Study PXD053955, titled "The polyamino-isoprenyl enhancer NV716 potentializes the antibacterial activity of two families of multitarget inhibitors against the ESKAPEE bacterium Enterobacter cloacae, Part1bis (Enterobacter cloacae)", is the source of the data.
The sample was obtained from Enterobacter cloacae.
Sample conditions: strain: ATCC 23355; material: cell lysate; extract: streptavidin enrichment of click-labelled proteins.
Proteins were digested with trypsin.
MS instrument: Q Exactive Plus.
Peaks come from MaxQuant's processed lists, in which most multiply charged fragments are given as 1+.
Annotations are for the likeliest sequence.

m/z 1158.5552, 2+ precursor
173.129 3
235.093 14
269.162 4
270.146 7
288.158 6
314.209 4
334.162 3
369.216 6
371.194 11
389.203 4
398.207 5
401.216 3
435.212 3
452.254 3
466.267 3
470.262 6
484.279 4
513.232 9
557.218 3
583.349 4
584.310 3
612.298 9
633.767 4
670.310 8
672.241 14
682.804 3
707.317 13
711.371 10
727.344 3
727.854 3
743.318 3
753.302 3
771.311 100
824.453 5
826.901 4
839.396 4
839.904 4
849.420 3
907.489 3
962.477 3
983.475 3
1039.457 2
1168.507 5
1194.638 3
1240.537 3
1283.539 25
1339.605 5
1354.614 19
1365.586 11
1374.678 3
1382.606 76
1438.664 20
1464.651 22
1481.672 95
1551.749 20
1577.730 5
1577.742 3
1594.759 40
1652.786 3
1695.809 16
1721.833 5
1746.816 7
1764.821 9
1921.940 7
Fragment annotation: 235.093 = y2 +SE; 334.162 = y3 +V; 435.212 = y4 +T; 557.218 = b5; 672.241 = b6 +D; 771.311 = b7 +V; 1039.457 = b9 +PK(carb); 1168.507 = b10 +E; 1283.539 = b11 +D; 1382.606 = b12 +V; 1481.672 = b13 +V; 1594.759 = b14 +I; 1695.809 = b15 +T; 707.317 = b7-CH4SO; 753.302 = b7-H2O; 1365.586 = b12-NH3; 682.804 = b12-H2O 2+; 1464.651 = b13-NH3; 1577.730 = b14-NH3; 839.396 = b15-H2O 2+; 1764.821 = b16-H2O; 983.475 = b18-NH3 2+; 743.318 = a7; 1354.614 = a12; 269.162 = int PK(carb); 270.146 = int TSV-H2O; 288.158 = int TSV; 314.209 = int VIT; 389.203 = int TSVT; 398.207 = int PK(carb)E; 513.232 = int PK(carb)ED; 612.298 = int PK(carb)EDV; 711.371 = int PK(carb)EDVV; 839.904 = b15-H2O 2+ iso1
Best candidate: SGM(ox)HQDVPK(carb)EDVVITSVTVSE (highly likely, 85%)
Calculated mass: 2315.0951 Da
Intensity explained: 77%
Backbone bonds with an ion: 13 of 20
Stretches of unproven order: S1-Q5, P8-K9, S16-V17, S20-E21